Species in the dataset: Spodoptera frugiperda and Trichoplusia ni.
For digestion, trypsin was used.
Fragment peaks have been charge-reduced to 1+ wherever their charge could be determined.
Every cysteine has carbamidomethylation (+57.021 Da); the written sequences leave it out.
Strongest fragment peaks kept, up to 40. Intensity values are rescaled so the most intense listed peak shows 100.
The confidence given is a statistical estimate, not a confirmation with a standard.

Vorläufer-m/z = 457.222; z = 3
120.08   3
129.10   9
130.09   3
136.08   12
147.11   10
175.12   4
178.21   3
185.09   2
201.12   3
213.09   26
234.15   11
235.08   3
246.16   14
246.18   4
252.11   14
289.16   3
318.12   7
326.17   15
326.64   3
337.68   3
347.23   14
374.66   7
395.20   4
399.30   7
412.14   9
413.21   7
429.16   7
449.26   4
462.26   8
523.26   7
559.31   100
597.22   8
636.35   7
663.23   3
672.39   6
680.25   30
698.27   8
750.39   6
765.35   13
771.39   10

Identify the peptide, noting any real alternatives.
1. NHCQGTLPDISK [very strong, 99%]

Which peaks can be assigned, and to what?
129.10 (y1-H2O) | 130.09 (y1-NH3) | 147.11 (y1) | 185.09 (int(PD-CO)) | 201.12 (int(IS)) | 213.09 (int(PD)) | 234.15 (y2) | 235.08 (b2-NH3) | 252.11 (b2) | 326.17 (int(LPD)) | 347.23 (y3) | 412.14 (b3) | 413.21 (int(PDIS)) | 462.26 (y4) | 559.31 (y5) | 597.22 (b5) | 672.39 (y6) | 680.25 (b6-H2O) | 698.27 (b6)

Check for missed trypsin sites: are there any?
Count: 0.

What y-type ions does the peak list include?
y1, y2, y3, y4, y5 and y6.